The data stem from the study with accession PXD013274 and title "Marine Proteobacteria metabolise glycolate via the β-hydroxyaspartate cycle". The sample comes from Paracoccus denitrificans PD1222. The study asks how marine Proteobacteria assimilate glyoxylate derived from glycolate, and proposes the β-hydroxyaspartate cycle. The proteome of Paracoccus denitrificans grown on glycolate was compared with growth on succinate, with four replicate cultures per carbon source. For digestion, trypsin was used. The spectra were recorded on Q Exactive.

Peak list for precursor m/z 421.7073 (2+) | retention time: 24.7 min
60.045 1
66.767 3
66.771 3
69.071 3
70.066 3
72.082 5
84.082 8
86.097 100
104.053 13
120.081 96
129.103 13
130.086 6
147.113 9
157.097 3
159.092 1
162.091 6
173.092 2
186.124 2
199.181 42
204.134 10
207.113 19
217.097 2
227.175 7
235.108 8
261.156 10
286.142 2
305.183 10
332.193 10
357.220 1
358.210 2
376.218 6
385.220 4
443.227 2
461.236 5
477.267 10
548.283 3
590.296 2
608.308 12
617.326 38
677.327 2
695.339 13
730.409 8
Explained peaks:
imm(S)	60.045
imm(K-NH3)	84.082
imm(M)	104.053
imm(F)	120.081
y1-H2O	129.103
y1-NH3	130.086
y1	147.113
int TA	173.092
y2-H2O	186.124
y2	204.134
a2	207.113
b2-H2O	217.097
b2	235.108
y3	305.183
y4-H2O	358.210
y4	376.218
y5	477.267
y6-H2O	590.296
y6	608.308
y7-H2O	677.327
y7	695.339
Peptide candidates:
1) FSMTATGK (near certain, 99%)
Monoisotopic mass: 841.4004 Da
Error: -0.4 ppm
Matched intensity: 49%
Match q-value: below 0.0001
Protein's organism: Paracoccus denitrificans
Neutral mass: 841.400 Da